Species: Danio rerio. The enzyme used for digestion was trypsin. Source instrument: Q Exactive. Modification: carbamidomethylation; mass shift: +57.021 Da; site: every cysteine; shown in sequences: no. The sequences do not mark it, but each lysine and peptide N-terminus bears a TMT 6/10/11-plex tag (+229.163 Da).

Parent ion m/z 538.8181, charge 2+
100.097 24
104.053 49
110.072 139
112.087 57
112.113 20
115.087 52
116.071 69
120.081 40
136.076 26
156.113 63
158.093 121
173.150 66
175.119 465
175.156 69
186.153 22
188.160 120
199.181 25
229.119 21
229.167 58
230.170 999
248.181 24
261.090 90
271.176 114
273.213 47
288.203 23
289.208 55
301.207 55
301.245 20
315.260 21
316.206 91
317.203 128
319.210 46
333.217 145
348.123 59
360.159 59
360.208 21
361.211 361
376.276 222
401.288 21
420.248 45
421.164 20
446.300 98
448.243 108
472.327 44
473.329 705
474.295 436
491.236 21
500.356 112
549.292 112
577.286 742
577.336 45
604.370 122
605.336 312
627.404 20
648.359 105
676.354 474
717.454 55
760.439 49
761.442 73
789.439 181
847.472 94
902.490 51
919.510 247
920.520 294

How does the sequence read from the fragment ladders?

Given a precursor m/z of 538.8181 and a charge of 2+, the neutral mass equals 1075.622 Da.

y ladder, read from the C-terminal end, beginning with water plus a proton (19.018):
y1 175.119: +156.101 = R
y2 288.203: +113.084 = L/I
y3 401.288: +113.085 = L/I
y4 500.356: +99.068 = V
y6 760.439: +260.083 = tentatively E + M, order unknown
The gap from the last y ion to the whole peptide (MH+) is 316.19, which corresponds to S with the terminal +229.16

b ions in order from the N-terminus, measured from a proton (1.007):
b1 317.203: +316.196 = S with the terminal +229.16
b2 448.243: +131.040 = M
b3 577.286: +129.043 = E
b4 676.354: +99.068 = V
b5 789.439: +113.085 = L/I
Taking water and the last b ion from MH+ leaves 269.18 = tentatively L/I + R, order unknown

This spectrum was matched to SMEVILR, which has a computed mass of 1075.626 Da. The mass differences alone cannot distinguish L from I.

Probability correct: 99%
Fragment matches:
y1: 175.12
y2: 288.20
y3: 401.29
y4: 500.36
y6: 760.44
b1: 317.20
b2: 448.24
b3: 577.29
b4: 676.35
b5: 789.44
y1-NH3: 158.09
y2-NH3: 271.18
a1: 289.21
a2: 420.25
a3: 549.29
a4: 648.36
a5: 761.44
internal-MEV: 360.16
imm M: 104.05
imm R-NH3: 112.09
cleaved tag: 230.17